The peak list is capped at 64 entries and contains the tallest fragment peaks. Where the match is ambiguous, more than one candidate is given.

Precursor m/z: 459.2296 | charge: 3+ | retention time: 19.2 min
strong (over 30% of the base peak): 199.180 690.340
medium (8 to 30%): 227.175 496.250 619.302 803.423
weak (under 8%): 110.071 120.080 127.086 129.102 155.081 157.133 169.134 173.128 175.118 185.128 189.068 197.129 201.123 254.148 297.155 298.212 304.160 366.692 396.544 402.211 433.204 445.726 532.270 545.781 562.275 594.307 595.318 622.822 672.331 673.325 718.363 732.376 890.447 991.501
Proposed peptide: MGPVTSAHVGTYR
Conf.: firm
Modifications: none
Formula: C59H94N18O18S
Calculated monoisotopic mass: 1374.6714 Da
Precursor mass error: -3.2 ppm
Cleavages seen: 10 of 12
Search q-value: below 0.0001
Protein: Leukocyte immunoglobulin-like receptor subfamily A member 2 (LILRA2, Q8N149)
Position in protein: 382-394
Measured neutral mass: 1374.667 Da
Fragment ions: 110.07 [Imm-H], 175.12 [y1], 189.07 [b2], 366.69 [y6(2+)], 396.54 [y11(3+)], 402.21 [y7(2+)], 445.73 [y8(2+)], 496.25 [y4], 545.78 [y10(2+)], 594.31 [y11(2+)], 595.32 [y5], 622.82 [y12(2+)], 732.38 [y6], 890.45 [y8], 991.50 [y9]
Apparently also in the isolation window: LLASVEER, charge 2, m/z 458.76; its peaks: 227.18 [b2], 298.21 [b3], 304.16 [y2], 433.20 [y3], 532.27 [y4], 619.30 [y5], 690.34 [y6], 803.42 [y7]

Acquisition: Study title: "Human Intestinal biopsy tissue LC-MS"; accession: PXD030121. Species sampled: Homo sapiens. Experimental condition: material: colon biopsy tissue; clinical group: severe ulcerative colitis; treatment: none (no infliximab history). Digestion enzyme: trypsin. The mass spectrometer used was Orbitrap Exploris 480, with HCD as the fragmentation method.